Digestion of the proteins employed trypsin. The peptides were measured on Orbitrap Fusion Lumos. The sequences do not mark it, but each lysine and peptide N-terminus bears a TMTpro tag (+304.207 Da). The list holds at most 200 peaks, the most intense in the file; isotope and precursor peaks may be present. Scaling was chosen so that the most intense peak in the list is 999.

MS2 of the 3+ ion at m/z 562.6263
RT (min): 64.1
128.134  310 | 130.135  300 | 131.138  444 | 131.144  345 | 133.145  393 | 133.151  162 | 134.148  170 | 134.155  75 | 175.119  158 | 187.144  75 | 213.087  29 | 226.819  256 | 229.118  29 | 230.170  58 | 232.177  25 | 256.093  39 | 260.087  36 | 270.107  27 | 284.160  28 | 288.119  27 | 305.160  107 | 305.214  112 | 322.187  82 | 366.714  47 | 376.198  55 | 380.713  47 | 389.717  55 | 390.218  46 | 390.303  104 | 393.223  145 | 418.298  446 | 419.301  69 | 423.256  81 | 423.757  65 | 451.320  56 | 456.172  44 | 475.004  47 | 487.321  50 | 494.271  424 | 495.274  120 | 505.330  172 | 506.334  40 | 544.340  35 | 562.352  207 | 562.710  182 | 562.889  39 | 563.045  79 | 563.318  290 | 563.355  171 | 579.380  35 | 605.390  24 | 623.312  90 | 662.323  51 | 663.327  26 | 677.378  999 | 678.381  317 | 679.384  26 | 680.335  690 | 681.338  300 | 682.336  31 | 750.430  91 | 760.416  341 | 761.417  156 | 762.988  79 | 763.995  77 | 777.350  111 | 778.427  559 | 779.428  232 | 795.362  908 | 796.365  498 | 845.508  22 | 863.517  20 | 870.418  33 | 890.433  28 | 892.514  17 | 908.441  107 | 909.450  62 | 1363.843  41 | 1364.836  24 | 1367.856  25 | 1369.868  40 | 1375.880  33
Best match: LSGDTLDGETAFR
Confidence in the match: almost certain
Other candidates: -
Theoretical neutral mass: 1684.8593 Da | Precursor mass error: -1.3 ppm | Explained intensity: 80% | Backbone bonds with an ion: 11 of 12 | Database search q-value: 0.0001 | Precursor neutral mass: 1684.857 Da | Order not shown by the fragments: G3-D4
Peak annotations:
175.119 → y1+
322.187 → y2+
393.223 → y3+
494.271 → y4+
623.312 → y5+
680.335 → y6+
795.362 → y7+
908.441 → y8+
418.298 → b1+
505.330 → b2+
677.378 → b4+
778.427 → b5+
305.160 → y2-NH3+
376.198 → y3-NH3+
662.323 → y6-H2O+
777.350 → y7-H2O+
890.433 → y8-H2O+
487.321 → b2-H2O+
544.340 → b3-H2O+
760.416 → b5-H2O+
390.303 → a1+
750.430 → a5+
229.118 → internal LD
260.087 → internal SGD
270.107 → internal GET-H2O
288.119 → internal GET
305.214 → intact tag
128.134 → reporter
130.135 → reporter
131.138 → reporter
131.144 → reporter
133.145 → reporter
133.151 → reporter
134.148 → reporter
134.155 → reporter
419.301 → b1+ 13C
495.274 → y4+ 13C
506.334 → b2+ 13C
663.327 → y6-H2O+ 13C
678.381 → b4+ 13C
679.384 → b4+ 13C2
681.338 → y6+ 13C
682.336 → y6+ 13C2
761.417 → b5-H2O+ 13C
779.428 → b5+ 13C
796.365 → y7+ 13C
909.450 → y8+ 13C